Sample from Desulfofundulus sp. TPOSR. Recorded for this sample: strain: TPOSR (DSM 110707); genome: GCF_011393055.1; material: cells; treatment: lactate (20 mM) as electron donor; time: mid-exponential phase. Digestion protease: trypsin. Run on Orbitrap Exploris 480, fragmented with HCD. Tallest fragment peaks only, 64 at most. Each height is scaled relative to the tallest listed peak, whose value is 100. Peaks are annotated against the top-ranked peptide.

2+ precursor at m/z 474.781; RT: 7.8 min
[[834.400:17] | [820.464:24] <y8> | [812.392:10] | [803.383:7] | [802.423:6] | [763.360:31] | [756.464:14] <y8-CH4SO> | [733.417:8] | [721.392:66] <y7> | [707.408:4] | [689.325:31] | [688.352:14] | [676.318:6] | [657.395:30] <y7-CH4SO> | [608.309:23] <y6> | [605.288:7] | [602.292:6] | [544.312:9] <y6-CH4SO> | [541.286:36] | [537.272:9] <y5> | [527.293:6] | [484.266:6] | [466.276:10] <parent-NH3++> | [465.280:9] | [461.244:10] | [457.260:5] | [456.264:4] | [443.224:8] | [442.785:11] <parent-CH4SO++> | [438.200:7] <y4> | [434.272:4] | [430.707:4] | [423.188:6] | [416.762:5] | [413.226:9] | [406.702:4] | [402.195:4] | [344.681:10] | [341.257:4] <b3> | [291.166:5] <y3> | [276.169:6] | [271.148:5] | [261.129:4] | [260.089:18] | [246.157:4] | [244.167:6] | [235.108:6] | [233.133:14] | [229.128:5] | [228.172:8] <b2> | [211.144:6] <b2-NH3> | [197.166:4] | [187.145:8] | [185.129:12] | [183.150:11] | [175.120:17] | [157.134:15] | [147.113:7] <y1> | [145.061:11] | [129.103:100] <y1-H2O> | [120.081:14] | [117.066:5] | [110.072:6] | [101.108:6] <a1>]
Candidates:
- KVIAVM(+15.99)SGK (confidence 99%)
Mods: oxidation on M6
Calculated mass: 947.5474 Da
Backbone bonds with an ion: 7 of 8
Protein match: Iron-sulfur cluster carrier protein (SAMN02745219_03435, A0A1M6MHC4)
Order not fixed by the main ion series: S7-G8